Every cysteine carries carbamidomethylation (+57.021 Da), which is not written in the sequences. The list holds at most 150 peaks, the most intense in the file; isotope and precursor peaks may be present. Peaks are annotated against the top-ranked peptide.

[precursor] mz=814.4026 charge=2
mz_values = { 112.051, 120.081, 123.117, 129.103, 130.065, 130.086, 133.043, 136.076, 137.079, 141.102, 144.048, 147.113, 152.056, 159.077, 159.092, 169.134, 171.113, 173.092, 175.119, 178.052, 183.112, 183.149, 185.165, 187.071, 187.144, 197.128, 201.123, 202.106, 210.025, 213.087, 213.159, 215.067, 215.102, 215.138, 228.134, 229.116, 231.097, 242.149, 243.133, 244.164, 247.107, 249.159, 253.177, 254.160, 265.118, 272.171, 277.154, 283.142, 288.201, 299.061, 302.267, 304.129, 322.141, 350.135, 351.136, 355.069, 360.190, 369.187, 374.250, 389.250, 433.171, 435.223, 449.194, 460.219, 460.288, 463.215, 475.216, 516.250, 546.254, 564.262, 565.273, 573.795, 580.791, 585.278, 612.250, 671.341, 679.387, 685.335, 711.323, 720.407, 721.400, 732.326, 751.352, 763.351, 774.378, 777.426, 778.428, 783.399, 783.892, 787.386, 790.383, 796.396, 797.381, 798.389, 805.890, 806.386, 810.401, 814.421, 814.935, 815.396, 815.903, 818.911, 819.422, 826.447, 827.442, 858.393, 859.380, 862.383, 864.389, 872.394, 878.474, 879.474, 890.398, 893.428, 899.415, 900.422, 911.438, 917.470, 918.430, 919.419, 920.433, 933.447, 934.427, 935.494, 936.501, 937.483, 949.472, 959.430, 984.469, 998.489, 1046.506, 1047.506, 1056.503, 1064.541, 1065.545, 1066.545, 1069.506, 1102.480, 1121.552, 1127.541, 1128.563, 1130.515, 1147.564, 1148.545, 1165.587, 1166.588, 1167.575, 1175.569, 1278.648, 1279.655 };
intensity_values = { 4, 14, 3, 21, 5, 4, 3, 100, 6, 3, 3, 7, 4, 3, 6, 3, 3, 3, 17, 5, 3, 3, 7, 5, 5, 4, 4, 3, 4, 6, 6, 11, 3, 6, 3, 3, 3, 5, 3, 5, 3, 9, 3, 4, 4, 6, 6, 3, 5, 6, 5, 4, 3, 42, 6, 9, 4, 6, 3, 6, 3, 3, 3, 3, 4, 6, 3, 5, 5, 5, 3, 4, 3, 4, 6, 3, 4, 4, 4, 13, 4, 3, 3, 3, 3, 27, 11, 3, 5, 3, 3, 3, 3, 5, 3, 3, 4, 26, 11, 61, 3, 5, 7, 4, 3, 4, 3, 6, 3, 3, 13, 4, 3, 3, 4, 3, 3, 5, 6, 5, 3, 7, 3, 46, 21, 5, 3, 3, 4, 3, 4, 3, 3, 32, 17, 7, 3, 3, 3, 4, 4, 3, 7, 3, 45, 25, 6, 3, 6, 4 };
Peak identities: {"136.076": "imm(Y)", "137.079": "imm(Y) iso1", "159.077": "a2+", "173.092": "int(AT)", "175.119": "y1+", "187.071": "b2+", "187.144": "int(LT-CO)", "197.128": "int(LT-H2O)", "213.087": "int(TE-H2O)", "215.138": "int(LT)", "231.097": "int(TE)", "249.159": "int(YL-CO)", "277.154": "int(YL)", "288.201": "y2+", "322.141": "a3+", "350.135": "b3+", "351.136": "b3+ iso1", "389.250": "y3+", "435.223": "a4+", "460.288": "y4+", "463.215": "b4+", "546.254": "b5-H2O+", "564.262": "b5+", "720.407": "y6+", "732.326": "b7-H2O+", "777.426": "y7+", "778.428": "y7+ iso1", "805.890": "precursor-NH3++", "806.386": "precursor-NH3++ iso1", "878.474": "y8+", "879.474": "y8+ iso1", "890.398": "b9-H2O+", "917.470": "y9-H2O+", "935.494": "y9+", "936.501": "y9+ iso1", "1064.541": "y10+", "1065.545": "y10+ iso1", "1066.545": "y10+ iso2", "1147.564": "y11-H2O+", "1148.545": "y11-NH3+", "1165.587": "y11+", "1166.588": "y11+ iso1", "1278.648": "y12+", "1279.655": "y12+ iso1"}
Sequences that fit:
- ADYLTEGTGPYATLR (0.99)
Molecular formula: C72H110N18O25; Calculated monoisotopic mass: 1626.7890 Da; Intensity explained: 51%; Bonds covered: 12 of 14; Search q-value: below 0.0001; Order taken from the database: A1-D2, P10-Y11

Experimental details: The sample originates from Ectocarpus siliculosus. Sample details: strain: Ec32; material: histones from isolated nuclei; extract: acid-extracted histones, SDS-PAGE gel band, protease digest. The digest was prepared with trypsin. Instrument: Q Exactive HF-X; fragmentation: HCD.